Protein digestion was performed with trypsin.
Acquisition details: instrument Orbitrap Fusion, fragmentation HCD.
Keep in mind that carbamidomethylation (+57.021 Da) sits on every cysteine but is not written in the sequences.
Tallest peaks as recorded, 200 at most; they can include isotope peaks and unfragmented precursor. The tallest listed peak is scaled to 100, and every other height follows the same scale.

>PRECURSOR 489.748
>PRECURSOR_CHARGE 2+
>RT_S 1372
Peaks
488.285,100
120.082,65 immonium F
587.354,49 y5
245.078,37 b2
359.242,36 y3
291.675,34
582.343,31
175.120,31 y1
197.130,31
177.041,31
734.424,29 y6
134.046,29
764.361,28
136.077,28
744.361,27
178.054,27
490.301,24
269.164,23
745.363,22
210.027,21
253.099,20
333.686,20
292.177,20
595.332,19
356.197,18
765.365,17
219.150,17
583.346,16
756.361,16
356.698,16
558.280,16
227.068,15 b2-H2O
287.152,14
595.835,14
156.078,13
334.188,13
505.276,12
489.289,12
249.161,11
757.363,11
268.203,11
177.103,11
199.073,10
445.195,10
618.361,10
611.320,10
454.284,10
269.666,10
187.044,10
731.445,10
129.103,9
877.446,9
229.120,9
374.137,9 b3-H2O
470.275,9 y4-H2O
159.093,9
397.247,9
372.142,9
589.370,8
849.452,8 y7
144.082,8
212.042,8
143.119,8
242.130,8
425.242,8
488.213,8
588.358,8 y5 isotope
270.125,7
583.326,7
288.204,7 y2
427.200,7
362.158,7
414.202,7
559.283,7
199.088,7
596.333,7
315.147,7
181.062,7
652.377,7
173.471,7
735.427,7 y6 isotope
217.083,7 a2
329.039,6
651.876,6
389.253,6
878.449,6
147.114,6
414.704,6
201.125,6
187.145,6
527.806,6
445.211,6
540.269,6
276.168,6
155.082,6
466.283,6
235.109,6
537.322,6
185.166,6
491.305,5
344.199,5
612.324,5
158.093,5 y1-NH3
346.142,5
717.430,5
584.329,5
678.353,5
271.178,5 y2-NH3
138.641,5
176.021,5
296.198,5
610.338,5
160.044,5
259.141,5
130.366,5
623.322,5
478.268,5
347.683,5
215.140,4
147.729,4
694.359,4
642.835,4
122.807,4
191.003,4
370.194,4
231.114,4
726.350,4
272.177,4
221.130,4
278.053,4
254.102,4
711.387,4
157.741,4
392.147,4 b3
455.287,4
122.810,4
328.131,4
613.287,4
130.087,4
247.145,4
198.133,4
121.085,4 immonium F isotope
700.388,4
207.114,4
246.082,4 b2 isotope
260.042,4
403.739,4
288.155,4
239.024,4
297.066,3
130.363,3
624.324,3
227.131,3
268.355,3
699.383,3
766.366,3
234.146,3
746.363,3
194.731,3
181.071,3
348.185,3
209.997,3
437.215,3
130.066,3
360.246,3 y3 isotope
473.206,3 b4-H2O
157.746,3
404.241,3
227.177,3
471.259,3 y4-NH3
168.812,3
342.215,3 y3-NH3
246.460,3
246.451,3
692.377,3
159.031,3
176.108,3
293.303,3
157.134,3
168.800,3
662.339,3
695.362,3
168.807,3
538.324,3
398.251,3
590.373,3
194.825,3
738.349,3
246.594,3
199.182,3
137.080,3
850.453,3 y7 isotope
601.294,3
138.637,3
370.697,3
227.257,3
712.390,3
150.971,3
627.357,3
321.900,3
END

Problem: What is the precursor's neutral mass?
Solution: 977.481 Da [(m/z − 1.00728) × 2].

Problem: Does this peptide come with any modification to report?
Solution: Nope.

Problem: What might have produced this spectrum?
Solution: EDFVEAIR
Match confidence: 99%

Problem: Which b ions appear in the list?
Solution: b2 and b3.

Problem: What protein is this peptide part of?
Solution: DNA-directed RNA polymerase subunit beta (rpoB, Q1Q128, Kuenenia stuttgartiensis), residues 353 to 360.